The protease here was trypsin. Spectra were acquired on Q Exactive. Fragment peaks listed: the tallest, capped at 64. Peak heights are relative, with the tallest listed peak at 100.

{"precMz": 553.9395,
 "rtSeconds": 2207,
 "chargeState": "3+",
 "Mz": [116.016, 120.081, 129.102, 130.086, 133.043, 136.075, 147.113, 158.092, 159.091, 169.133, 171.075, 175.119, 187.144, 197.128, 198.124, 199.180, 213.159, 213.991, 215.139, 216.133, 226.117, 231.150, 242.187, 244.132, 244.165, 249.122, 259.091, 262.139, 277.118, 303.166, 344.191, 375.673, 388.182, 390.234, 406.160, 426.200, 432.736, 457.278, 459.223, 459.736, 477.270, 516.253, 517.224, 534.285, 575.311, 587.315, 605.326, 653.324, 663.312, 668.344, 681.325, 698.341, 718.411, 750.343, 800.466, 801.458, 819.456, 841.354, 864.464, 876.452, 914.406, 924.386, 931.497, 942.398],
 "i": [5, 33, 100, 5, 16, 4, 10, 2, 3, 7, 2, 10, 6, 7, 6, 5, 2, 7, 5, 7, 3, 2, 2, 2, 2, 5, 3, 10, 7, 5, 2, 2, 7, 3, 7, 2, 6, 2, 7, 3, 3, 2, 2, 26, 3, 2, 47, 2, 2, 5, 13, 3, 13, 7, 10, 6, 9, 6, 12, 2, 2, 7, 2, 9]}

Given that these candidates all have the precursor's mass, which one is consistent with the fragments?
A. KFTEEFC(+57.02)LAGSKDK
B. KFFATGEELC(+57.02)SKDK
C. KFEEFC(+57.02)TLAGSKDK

Answer: C, KFEEFC(+57.02)TLAGSKDK. The b and y ion matches total 9 for A, 4 for B and 12 for C.

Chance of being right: 0.99
Ion assignments: 120.081: imm F, 129.102: y1-H2O, 130.086: y1-NH3, 133.043: imm C(cam), 147.113: y1, 187.144: internal TL-CO, 197.128: internal TL-H2O, 198.124: internal SK-H2O, 215.139: internal TL, 216.133: internal SK, 244.132: y2-H2O, 249.122: internal FE-CO, 259.091: internal EE, 262.139: y2, 277.118: internal FE, 303.166: y6^2, 344.191: internal AGSK, 388.182: b3-NH3, 390.234: y3, 406.160: internal FEE, 477.270: y4, 517.224: b4-NH3, 534.285: y5, 587.315: y6-H2O, 605.326: y6, 653.324: a5, 663.312: b5-H2O, 681.325: b5, 718.411: y7, 819.456: y8, 841.354: b6, 914.406: a7, 924.386: b7-H2O, 942.398: b7